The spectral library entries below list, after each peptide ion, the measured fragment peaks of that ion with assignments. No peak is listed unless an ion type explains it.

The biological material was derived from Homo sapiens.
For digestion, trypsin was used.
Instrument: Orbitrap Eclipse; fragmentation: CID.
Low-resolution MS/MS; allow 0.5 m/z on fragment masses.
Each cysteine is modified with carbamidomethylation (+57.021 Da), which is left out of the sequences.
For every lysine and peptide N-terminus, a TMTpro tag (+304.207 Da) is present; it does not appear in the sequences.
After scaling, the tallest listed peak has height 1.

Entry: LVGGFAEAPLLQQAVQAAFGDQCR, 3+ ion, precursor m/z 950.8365
x=463.2 y=0.079 (y3)
x=517.4 y=0.038 (b2)
x=578.2 y=0.090 (y4)
x=635.3 y=0.442 (y5)
x=636.2 y=0.103 (y5 13C)
x=778.4 y=0.048 (b5)
x=782.3 y=0.417 (y6)
x=783.4 y=0.175 (y6 13C)
x=815.1 y=0.085 (b13^2)
x=849.6 y=0.044 (b6)
x=850.7 y=0.647 (b14^2)
x=853.4 y=0.201 (y7)
x=854.4 y=0.095 (y7 13C)
x=900.3 y=0.285 (b15^2)
x=907.3 y=0.114 (y8-NH3)
x=924.4 y=0.171 (y8)
x=925.4 y=0.074 (y8 13C)
x=978.6 y=0.113 (b7)
x=979.6 y=0.066 (b7 13C)
x=999.8 y=1.000 (b17^2)
x=1035.0 y=0.375 (b18^2)
x=1049.6 y=0.291 (b8)
x=1050.6 y=0.134 (b8 13C)
x=1052.5 y=0.174 (y9)
x=1053.5 y=0.088 (y9 13C)
x=1108.8 y=0.273 (b19^2)
x=1151.5 y=0.079 (y10)
x=1152.5 y=0.065 (y10 13C)
x=1167.7 y=0.041 (y22^2)
x=1222.6 y=0.049 (y11)
x=1259.8 y=0.052 (b10)
x=1372.8 y=0.085 (b11)
x=1373.8 y=0.053 (b11 13C)
x=1500.9 y=0.054 (b12)
Reliability: secure

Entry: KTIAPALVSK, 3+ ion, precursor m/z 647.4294
x=369.3 y=0.066 (b1^2)
x=451.4 y=0.164 (y1)
x=459.9 y=0.083 (y6^2)
x=476.4 y=0.531 (b3^2)
x=511.8 y=1.000 (b4^2)
x=538.4 y=0.505 (y2)
x=539.4 y=0.070 (y2 13C)
x=560.6 y=0.067 (b5^2)
x=595.8 y=0.468 (b6^2)
x=637.5 y=0.259 (y3)
x=638.4 y=0.080 (y3 13C)
x=652.5 y=0.195 (b7^2)
x=702.0 y=0.625 (b8^2)
x=745.4 y=0.175 (b9^2)
x=750.5 y=0.149 (y4)
x=751.6 y=0.056 (y4 13C)
x=918.6 y=0.590 (y6)
x=919.6 y=0.142 (y6 13C)
x=951.7 y=0.044 (b3)
x=989.7 y=0.173 (y7)
x=990.7 y=0.058 (y7 13C)
x=1022.7 y=0.131 (b4)
x=1023.7 y=0.030 (b4 13C)
x=1203.8 y=0.023 (y9)
Reliability: secure

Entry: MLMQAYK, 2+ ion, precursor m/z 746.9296
x=408.2 y=0.125 (a1)
x=436.2 y=0.511 (b1)
x=451.3 y=0.559 (y1)
x=452.3 y=0.095 (y1 13C)
x=549.4 y=0.522 (b2)
x=614.4 y=0.815 (y2)
x=615.4 y=0.141 (y2 13C)
x=680.4 y=0.865 (b3)
x=681.6 y=0.102 (b3 13C)
x=685.5 y=0.528 (y3)
x=808.5 y=0.523 (b4)
x=813.5 y=0.355 (y4)
x=879.5 y=0.777 (b5)
x=880.6 y=0.103 (b5 13C)
x=944.6 y=1.000 (y5)
x=945.6 y=0.202 (y5 13C)
x=1039.7 y=0.220 (y6-H2O)
x=1042.6 y=0.769 (b6)
x=1043.6 y=0.119 (b6 13C)
x=1057.7 y=0.727 (y6)
x=1058.6 y=0.124 (y6 13C)
Reliability: secure

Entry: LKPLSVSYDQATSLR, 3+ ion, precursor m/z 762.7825
x=390.3 y=0.062 (a1)
x=418.3 y=0.179 (b1)
x=426.0 y=0.673 (b2^2)
x=530.9 y=0.300 (b4^2)
x=574.5 y=0.383 (b5^2)
x=624.0 y=0.369 (b6^2 or y14^3)
x=667.6 y=0.248 (b7^2)
x=675.4 y=0.649 (y6)
x=676.4 y=0.254 (y6 13C)
x=790.3 y=0.104 (y7)
x=791.4 y=0.051 (y7 13C)
x=806.7 y=1.000 (b9^2)
x=850.5 y=0.097 (b2)
x=870.6 y=0.173 (b10^2)
x=935.2 y=0.546 (y14^2)
x=953.4 y=0.124 (y8)
x=954.4 y=0.051 (y8 13C)
x=956.7 y=0.083 (b12^2)
x=1040.4 y=0.311 (y9)
x=1041.4 y=0.172 (y9 13C)
x=1139.5 y=0.116 (y10)
x=1140.5 y=0.076 (y10 13C)
x=1226.5 y=0.187 (y11)
x=1227.5 y=0.100 (y11 13C)
x=1436.6 y=0.419 (y13)
x=1437.6 y=0.366 (y13 13C)
Reliability: secure